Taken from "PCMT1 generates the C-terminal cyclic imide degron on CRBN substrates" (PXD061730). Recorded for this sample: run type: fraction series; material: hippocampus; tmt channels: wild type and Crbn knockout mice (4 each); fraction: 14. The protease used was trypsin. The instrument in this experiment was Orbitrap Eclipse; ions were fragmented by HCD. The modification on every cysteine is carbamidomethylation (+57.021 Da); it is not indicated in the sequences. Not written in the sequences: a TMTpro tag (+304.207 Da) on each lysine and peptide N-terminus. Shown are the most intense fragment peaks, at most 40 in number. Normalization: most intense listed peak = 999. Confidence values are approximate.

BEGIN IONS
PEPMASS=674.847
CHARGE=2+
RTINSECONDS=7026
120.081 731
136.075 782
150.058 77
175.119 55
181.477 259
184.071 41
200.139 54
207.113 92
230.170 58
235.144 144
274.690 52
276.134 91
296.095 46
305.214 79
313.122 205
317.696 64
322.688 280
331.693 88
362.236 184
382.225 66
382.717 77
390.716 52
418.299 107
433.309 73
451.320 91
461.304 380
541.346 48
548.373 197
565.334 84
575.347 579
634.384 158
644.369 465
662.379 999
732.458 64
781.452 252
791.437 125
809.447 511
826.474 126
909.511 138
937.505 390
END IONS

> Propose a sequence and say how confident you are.
GVNSFQVYM
Probability correct: 99%
Not ruled out: none

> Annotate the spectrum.
imm F at 120.08 | imm Y at 136.08 | y1 at 150.06 | internal FQ at 276.13 | intact tag at 305.21 | y2 at 313.12 | b1 at 362.24 | a2 at 433.31 | b2 at 461.30 | b3 at 575.35 | a4 at 634.38 | b4-H2O at 644.37 | b4 at 662.38 | a5 at 781.45 | b5-H2O at 791.44 | b5 at 809.45 | a6 at 909.51 | b6 at 937.51

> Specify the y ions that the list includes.
y1 and y2.

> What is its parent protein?
Dihydropyrimidinase-related protein 1 (CRMP1, Q14194, Homo sapiens), residues 160 to 168; it is shared, with other genes numbering 1.